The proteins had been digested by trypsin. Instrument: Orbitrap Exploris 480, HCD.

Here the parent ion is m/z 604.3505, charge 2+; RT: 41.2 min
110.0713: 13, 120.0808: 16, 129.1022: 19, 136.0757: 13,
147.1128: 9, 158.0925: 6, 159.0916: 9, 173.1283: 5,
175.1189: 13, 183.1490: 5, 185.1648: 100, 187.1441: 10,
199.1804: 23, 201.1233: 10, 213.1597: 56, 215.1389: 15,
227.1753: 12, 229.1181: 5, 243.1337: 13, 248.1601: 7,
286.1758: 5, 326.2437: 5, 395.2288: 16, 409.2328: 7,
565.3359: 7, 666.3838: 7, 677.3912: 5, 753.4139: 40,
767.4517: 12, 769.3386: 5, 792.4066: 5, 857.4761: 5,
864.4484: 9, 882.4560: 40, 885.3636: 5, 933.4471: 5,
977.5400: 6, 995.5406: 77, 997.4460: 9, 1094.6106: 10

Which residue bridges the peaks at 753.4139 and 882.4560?
Taking the difference yields 129.0421, in agreement with glutamate (E), residue mass 129.0426.

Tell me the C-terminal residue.
Lysine, i.e. K.

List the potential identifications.
IVIESTGIFTK
P(correct): 99%

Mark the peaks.
- y1, 147.1128
- y2, 248.1601
- y3, 395.2288
- y5, 565.3359
- y6, 666.3838
- y7, 753.4139
- y8, 882.4560
- y9, 995.5406
- y10, 1094.6106
- b2, 213.1597
- b3, 326.2437
- y1-H2O, 129.1022
- y8-H2O, 864.4484
- a2, 185.1648
- int IE-CO, 215.1389
- int IE, 243.1337
- imm(F), 120.0808